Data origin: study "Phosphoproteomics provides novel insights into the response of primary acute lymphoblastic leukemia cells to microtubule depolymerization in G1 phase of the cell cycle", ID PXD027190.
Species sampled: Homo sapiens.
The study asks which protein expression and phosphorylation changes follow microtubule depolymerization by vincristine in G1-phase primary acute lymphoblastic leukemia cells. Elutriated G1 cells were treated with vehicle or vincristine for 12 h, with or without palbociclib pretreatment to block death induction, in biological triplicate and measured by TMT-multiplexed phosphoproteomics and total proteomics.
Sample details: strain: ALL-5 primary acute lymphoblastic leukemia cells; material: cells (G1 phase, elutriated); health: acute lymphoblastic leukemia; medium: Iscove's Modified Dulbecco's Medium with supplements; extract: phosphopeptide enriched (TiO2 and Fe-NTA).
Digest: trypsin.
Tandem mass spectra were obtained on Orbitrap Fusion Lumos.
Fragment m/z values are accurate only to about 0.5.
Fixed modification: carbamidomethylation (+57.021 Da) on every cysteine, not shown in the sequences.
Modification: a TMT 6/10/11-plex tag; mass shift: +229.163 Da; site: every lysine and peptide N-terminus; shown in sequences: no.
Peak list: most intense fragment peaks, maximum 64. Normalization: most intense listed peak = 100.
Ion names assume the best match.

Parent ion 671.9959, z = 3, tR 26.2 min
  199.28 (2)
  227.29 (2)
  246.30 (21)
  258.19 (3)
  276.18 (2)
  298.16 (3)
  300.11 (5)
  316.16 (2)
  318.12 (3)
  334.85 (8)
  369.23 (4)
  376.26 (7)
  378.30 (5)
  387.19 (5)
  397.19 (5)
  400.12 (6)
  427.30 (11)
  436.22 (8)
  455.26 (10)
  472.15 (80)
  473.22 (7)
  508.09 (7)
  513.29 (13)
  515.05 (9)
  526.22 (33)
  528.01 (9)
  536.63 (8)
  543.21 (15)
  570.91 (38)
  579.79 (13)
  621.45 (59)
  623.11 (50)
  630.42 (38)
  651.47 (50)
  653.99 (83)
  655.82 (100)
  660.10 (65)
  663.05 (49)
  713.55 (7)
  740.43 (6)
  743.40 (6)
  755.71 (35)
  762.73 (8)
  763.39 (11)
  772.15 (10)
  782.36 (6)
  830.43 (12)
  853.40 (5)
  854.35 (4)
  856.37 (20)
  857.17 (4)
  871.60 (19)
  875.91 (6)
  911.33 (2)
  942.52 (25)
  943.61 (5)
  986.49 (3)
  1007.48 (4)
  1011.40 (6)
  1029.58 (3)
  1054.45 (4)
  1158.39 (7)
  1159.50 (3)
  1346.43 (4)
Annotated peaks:
- 246.30: y2
- 472.15: y4
- 334.85: y6^2
- 755.71: y7
- 378.30: y7^2
- 856.37: y8
- 942.52: b6
- 1029.58: b7
- 1158.39: b8
- 579.79: b8^2
- 630.42: b9^2
- 772.15: b12^2
- 455.26: y4-NH3
- 528.01: y10-H2O^2
- 740.43: b4-H2O
- 853.40: b5-H2O
- 570.91: b8-H2O^2
- 621.45: b9-H2O^2
- 713.55: b11-H2O^2
- 871.60: b5 or b15-H3PO4^2
- 473.22: y4 isotope
- 854.35: b5-H2O isotope
- 857.17: y8 isotope
- 943.61: b6 isotope
- 1159.50: b8 isotope
Rank 1: YS[+79.9663]PTLASETSPVPEAR - 0.90; else Y[+79.9663]SPTLASETSPVPEAR - 0.05
Too few site-determining ions to place the modification firmly.
Mods: phosphorylation on S2 | Matched intensity: 41% | Bond coverage: 7 of 15 | Protein match: Rho guanine nucleotide exchange factor TIAM2 (TIAM2, Q8IVF5) | Residues: 200-215 | Residues whose order the peaks leave open: Y1-A6, P11-V12, P13-E14, A15-R16